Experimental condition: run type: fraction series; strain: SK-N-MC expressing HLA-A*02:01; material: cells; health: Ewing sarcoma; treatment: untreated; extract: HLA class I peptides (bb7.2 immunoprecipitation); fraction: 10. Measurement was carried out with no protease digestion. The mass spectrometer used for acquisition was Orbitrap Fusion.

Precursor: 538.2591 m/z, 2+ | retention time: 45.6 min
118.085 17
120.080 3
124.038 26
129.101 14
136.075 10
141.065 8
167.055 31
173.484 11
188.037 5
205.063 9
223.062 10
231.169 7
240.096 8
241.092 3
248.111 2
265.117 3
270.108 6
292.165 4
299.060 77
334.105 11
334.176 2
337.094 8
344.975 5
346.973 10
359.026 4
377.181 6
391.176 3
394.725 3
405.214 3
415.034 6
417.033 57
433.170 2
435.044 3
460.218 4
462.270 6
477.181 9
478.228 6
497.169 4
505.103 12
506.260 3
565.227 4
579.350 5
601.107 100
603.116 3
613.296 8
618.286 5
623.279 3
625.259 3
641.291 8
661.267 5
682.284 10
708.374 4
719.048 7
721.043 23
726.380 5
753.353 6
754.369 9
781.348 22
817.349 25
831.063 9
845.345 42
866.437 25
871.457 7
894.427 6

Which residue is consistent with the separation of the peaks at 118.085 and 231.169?
With a residue mass of 113.084, leucine or isoleucine (L/I) matches the gap of 113.084.

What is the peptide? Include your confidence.
GM(+15.99)EYKGYLV
Posterior probability: 0.99

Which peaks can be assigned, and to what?
| m/z | ion |
|---|---|
| 118.085 | y1 |
| 136.075 | imm Y |
| 141.065 | b2-64 |
| 205.063 | b2 |
| 231.169 | y2 |
| 270.108 | b3-64 |
| 334.105 | b3 |
| 433.170 | b4-64 |
| 497.169 | b4 |
| 506.260 | p-64(2+) |
| 579.350 | y5 |
| 618.286 | b6-64 |
| 625.259 | b5 |
| 682.284 | b6 |
| 781.348 | b7-64 |
| 817.349 | a7 |
| 845.345 | b7 |
| 871.457 | y7 |
| 894.427 | b8-64 |

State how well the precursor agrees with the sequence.
Computed m/z 538.2601, giving -1.8 ppm error.

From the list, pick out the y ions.
y1, y2, y5 and y7.

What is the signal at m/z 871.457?
The ion y7 accounts for m/z 871.457: the last 7 residues (EYKGYLV), charge 1+.